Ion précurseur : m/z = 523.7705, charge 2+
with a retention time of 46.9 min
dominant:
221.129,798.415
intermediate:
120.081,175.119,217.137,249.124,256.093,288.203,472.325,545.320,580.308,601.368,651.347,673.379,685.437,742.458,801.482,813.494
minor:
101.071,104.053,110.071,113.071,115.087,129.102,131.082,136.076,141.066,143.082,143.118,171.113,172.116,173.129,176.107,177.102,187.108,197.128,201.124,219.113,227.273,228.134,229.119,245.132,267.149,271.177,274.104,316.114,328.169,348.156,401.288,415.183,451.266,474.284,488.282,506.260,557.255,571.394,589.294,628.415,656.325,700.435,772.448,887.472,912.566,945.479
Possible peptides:
#1 TFFAEYLR, 99%
Chemical formula: C51H71N11O13 | Intensity explained: 42% | Precursor neutral mass: 1045.526 Da | Residues whose order the peaks leave open: none
Interpreted peaks:
mz,ion
175.12,y1
288.20,y2
451.27,y3
580.31,y4
651.35,y5
798.42,y6
945.48,y7
249.12,b2
271.18,y2-NH3
221.13,a2
219.11,internal-FA
348.16,internal-FAE
120.08,Imm-F
136.08,Imm-Y

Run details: The peptides come from proteins digested with trypsin. Spectra were acquired by HCD fragmentation.